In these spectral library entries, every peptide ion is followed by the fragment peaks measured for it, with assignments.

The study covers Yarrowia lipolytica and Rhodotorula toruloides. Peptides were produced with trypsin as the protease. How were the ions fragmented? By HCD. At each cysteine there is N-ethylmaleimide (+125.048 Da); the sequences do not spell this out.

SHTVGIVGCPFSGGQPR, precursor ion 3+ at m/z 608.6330
158.0271 : 3%, 201.0693 : 34%, 217.1338 : 26% [internal PF-28], 225.0981 : 8% [b2]
245.1287 : 11% [internal PF], 255.1454 : 5% [y2-17], 258.0911 : 12%, 272.1725 : 7% [y2]
326.1465 : 6% [b3], 332.1605 : 6% [internal PFS], 347.6982 : 3% [b7(2+)], 362.2125 : 3%
376.2081 : 4% [b8(2+)], 414.2122 : 13% [y8-18(2+)], 423.2173 : 63% [y8(2+)], 425.2148 : 4% [b4]
457.2525 : 9% [y4], 476.2403 : 6%, 482.2363 : 12% [b5], 514.2742 : 36% [y5]
537.2466 : 8% [y9(2+)], 567.3265 : 10% [a6], 577.3117 : 8% [b6-18], 595.3206 : 37% [b6]
599.8261 : 6%, 601.3062 : 87% [y6], 676.3793 : 5% [b7-18], 694.3884 : 19% [b7]
733.3997 : 7% [b8-18], 748.3741 : 35% [y7], 751.4102 : 36% [b8], 820.4336 : 5%
827.4193 : 4% [y8-18], 845.4259 : 100% [y8], 880.3937 : 4%, 951.4667 : 9% [a9]
961.4531 : 9% [b9-18], 979.4659 : 46% [b9], 1073.4822 : 3% [y9], 1130.5004 : 11% [y10]
Posterior probability: 0.99